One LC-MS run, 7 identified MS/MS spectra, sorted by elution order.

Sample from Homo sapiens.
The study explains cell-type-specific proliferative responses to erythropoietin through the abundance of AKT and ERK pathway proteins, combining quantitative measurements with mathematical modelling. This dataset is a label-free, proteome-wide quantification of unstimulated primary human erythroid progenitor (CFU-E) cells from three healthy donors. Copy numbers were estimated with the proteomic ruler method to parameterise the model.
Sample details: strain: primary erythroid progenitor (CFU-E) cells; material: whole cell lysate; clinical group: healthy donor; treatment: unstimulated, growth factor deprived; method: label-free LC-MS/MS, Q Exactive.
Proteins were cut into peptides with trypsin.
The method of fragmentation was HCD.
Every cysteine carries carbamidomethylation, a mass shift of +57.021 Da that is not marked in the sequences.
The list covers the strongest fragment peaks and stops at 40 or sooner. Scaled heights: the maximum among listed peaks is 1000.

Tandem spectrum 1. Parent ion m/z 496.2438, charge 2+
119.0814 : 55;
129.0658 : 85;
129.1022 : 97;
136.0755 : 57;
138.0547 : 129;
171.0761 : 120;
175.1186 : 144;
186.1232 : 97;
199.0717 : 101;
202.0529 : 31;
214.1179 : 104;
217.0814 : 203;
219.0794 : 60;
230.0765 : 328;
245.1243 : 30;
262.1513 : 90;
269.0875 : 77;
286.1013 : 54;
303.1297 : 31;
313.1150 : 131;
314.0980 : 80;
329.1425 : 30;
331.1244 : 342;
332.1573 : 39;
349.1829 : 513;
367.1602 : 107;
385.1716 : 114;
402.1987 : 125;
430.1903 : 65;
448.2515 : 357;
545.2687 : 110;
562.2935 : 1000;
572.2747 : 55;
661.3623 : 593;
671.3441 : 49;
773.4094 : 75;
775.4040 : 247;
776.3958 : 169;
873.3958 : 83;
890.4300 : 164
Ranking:
1. TN(deam)NVNVSSR | high, 98%
Error: +0.0 ppm | Share of listed intensity explained: 78% | Organism: Homo sapiens | Neutral mass: 990.473 Da
Peak assignments: 562.2935 -> y5+, 661.3623 -> y6+, 349.1829 -> y3+, 448.2515 -> y4+, 331.1244 -> b3+, 230.0765 -> internal N(deam)N, 775.4040 -> y7+, 217.0814 -> b2+, 890.4300 -> y8+, 175.1186 -> y1+, 313.1150 -> b3-H2O+, 402.1987 -> a4+, 545.2687 -> y5-NH3+, 214.1179 -> internal NV, 199.0717 -> b2-H2O+, 186.1232 -> internal NV-CO, 262.1513 -> y2+, 314.0980 -> b3-NH3+, 430.1903 -> b4+, 332.1573 -> y3-NH3+, 303.1297 -> a3+, 245.1243 -> y2-NH3+, 329.1425 -> internal N(deam)NV

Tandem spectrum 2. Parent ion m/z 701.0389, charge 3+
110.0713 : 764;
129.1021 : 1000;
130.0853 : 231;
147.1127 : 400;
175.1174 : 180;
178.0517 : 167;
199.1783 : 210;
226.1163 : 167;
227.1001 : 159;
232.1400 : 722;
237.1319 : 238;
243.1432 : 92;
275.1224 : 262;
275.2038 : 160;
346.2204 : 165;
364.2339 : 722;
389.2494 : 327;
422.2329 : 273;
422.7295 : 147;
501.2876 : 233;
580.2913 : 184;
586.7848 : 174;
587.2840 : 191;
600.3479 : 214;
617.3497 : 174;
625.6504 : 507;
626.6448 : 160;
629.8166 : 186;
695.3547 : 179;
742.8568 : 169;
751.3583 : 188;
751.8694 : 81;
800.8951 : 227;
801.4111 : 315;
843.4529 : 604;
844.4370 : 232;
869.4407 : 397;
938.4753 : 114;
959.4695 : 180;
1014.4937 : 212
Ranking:
1. LLHHVTEEKGNPEIDNKK | fairly high, 90%
Error: -0.7 ppm | Share of listed intensity explained: 64% | Organism: Homo sapiens | Neutral mass: 2100.095 Da
Peak assignments: 129.1021 -> y1-H2O+, 110.0713 -> imm H, 364.2339 -> b3+, 843.4529 -> y7+, 625.6504 -> y16+++, 147.1127 -> y1+, 869.4407 -> y15++, 389.2494 -> y3+, 422.2329 -> y7++, 275.1224 -> internal HH, 237.1319 -> internal HV, 501.2876 -> b4+, 130.0853 -> y1-NH3+, 199.1783 -> a2+, 695.3547 -> precursor-NH3+++, 617.3497 -> y5+, 742.8568 -> y13-NH3++, 346.2204 -> b3-H2O+, 275.2038 -> y2+, 227.1001 -> internal PE, 243.1432 -> internal NK

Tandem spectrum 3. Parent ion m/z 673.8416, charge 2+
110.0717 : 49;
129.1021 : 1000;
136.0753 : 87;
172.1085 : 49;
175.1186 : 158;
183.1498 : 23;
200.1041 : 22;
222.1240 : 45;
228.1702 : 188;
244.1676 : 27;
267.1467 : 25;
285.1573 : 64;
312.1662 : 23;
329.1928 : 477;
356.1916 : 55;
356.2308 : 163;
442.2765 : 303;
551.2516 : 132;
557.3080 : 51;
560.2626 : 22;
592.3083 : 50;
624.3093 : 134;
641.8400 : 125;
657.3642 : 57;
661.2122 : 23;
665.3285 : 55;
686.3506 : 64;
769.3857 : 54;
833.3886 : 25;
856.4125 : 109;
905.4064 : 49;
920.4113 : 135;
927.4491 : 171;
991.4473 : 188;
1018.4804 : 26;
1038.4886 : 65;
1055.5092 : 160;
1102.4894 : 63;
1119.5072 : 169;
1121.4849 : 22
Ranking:
1. VKQASM(ox)EDIPGR | high, 99%
Error: +2.0 ppm | Share of listed intensity explained: 67% | Organism: Homo sapiens | Neutral mass: 1345.669 Da
Peak assignments: 329.1928 -> y3+, 442.2765 -> y4+, 228.1702 -> b2+, 991.4473 -> y9+, 927.4491 -> y9-CH4SO+, 1119.5072 -> y10+, 356.2308 -> b3+, 1055.5092 -> y10-CH4SO+, 175.1186 -> y1+, 920.4113 -> y8+, 624.3093 -> y11++, 551.2516 -> y10-H2O++, 641.8400 -> precursor-CH4SO++, 856.4125 -> y8-CH4SO+, 686.3506 -> y6+, 1102.4894 -> y10-NH3+, 665.3285 -> precursor-NH3++, 769.3857 -> y7-CH4SO+, 557.3080 -> y5+, 592.3083 -> y11-CH4SO++, 172.1085 -> internal QA-CO, 905.4064 -> b8+, 1018.4804 -> b9+, 833.3886 -> y7+, 312.1662 -> y3-NH3+, 560.2626 -> y10++, 200.1041 -> internal QA

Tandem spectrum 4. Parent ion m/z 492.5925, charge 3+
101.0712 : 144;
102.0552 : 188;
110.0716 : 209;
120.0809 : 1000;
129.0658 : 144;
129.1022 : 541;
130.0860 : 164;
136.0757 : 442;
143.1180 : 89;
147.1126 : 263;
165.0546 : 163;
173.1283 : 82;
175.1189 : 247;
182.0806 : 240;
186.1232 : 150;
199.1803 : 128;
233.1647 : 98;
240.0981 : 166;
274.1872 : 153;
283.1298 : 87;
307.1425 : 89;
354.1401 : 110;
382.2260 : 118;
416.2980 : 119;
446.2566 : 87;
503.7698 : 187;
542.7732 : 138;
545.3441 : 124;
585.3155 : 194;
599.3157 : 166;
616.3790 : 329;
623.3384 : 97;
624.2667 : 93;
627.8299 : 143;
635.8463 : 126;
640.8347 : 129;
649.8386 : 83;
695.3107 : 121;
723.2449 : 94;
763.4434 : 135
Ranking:
1. QQNVN(deam)GAFAELRK | high, 98%
Error: +1.9 ppm | Share of listed intensity explained: 55% | Neutral mass: 1474.756 Da
Peak assignments: 120.0809 -> imm F, 129.1022 -> y1-H2O+, 616.3790 -> y5+, 147.1126 -> y1+, 102.0552 -> imm E, 503.7698 -> y9++, 240.0981 -> b2-NH3+, 130.0860 -> y1-NH3+, 129.0658 -> internal GA, 101.0712 -> a1+, 763.4434 -> y6+, 545.3441 -> y4+, 695.3107 -> b7-H2O+, 416.2980 -> y3+, 382.2260 -> y6++, 354.1401 -> b3-NH3+, 624.2667 -> b6-H2O+, 446.2566 -> y8++

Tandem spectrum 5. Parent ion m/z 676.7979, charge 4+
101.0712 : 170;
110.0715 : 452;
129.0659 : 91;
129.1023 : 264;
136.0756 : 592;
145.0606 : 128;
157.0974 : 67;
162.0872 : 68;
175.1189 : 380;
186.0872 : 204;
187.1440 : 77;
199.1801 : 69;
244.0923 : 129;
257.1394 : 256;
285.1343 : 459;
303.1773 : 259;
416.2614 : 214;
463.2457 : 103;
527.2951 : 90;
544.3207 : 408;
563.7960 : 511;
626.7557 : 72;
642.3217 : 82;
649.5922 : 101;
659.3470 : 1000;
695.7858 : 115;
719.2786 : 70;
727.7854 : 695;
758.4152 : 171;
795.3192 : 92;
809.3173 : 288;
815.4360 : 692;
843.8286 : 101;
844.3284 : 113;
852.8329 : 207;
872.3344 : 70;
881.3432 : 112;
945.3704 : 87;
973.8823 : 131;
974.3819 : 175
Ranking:
1. HFGAEYRDM(ox)ESDYSGQGVDQLQR | high, 99%
Error: +0.2 ppm | Share of listed intensity explained: 90% | Organism: Homo sapiens | Neutral mass: 2703.162 Da
Peak assignments: 659.3470 -> y5+, 727.7854 -> b12++, 815.4360 -> y7+, 136.0756 -> imm Y, 285.1343 -> b2+, 110.0715 -> imm H, 544.3207 -> y4+, 175.1189 -> y1+, 809.3173 -> b13++, 129.1023 -> internal GV-CO, 303.1773 -> y2+, 257.1394 -> a2+, 416.2614 -> y3+, 852.8329 -> b14++, 186.0872 -> internal GQ, 974.3819 -> b17++ isotope, 758.4152 -> y6+, 101.0712 -> imm Q, 973.8823 -> b17++, 244.0923 -> internal DQ, 145.0606 -> internal SG, 844.3284 -> b14-H2O++ isotope, 881.3432 -> b15++, 463.2457 -> y8-H2O++, 649.5922 -> b17+++, 843.8286 -> b14-H2O++, 129.0659 -> internal GA, 527.2951 -> y4-NH3+, 945.3704 -> b16++, 642.3217 -> y5-NH3+, 626.7557 -> b10++, 719.2786 -> b12-NH3++, 872.3344 -> b15-H2O++, 157.0974 -> internal GV

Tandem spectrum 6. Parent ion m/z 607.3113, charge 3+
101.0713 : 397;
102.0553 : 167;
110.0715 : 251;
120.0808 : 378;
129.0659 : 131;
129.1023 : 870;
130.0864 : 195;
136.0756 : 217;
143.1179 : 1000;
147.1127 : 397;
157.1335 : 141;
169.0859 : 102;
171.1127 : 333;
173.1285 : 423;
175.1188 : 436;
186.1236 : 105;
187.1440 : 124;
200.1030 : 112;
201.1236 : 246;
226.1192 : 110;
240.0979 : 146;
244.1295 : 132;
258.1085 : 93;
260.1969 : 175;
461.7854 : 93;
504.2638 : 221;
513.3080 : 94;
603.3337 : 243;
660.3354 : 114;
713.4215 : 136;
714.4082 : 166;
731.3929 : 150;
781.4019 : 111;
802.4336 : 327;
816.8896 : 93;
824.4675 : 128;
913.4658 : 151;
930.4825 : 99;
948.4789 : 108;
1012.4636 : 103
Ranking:
1. GLDKVM(ox)ETQAQVDELK | high, 99%
Error: +4.8 ppm | Share of listed intensity explained: 56% | Organism: Homo sapiens | Neutral mass: 1818.912 Da
Peak assignments: 143.1179 -> a2+, 129.1023 -> y1-H2O+, 101.0713 -> imm Q, 147.1127 -> y1+, 171.1127 -> b2+, 802.4336 -> y7+, 603.3337 -> y5+, 504.2638 -> y4+, 130.0864 -> y1-NH3+, 260.1969 -> y2+, 102.0553 -> imm E, 913.4658 -> y8-NH3+, 731.3929 -> y6+, 660.3354 -> b6+, 930.4825 -> y8+, 513.3080 -> b5+, 816.8896 -> y14-NH3++

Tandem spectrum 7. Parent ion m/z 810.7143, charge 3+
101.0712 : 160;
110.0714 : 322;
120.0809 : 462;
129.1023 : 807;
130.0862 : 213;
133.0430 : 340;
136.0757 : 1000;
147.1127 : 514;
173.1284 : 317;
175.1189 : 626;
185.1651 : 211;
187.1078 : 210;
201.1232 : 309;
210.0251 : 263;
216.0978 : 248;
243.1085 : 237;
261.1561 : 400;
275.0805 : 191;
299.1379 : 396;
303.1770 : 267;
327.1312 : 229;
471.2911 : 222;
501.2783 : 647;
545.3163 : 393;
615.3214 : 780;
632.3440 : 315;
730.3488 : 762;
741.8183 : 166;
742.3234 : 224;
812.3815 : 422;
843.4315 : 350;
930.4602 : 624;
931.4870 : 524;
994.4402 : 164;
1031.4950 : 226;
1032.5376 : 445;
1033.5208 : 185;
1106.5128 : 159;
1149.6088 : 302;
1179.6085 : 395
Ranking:
1. YYTMHLTTLCNTSLDNPTQR picked at isotope +1 | fairly high, 90%
Share of listed intensity explained: 53% | Organism: Homo sapiens | Neutral mass: 2429.121 Da (M+1 peak)
Peak assignments: 136.0757 -> imm Y, 615.3214 -> y5+, 730.3488 -> y6+, 501.2783 -> y4+, 175.1189 -> y1+, 930.4602 -> y8+, 299.1379 -> a2+, 843.4315 -> y7+, 133.0430 -> imm C(cam), 110.0714 -> imm H, 173.1284 -> internal SL-CO, 201.1232 -> internal SL, 303.1770 -> y2+, 216.0978 -> internal NT, 327.1312 -> b2+, 742.3234 -> b12-NH3++ isotope, 275.0805 -> internal CN, 741.8183 -> b12-NH3++, 101.0712 -> imm Q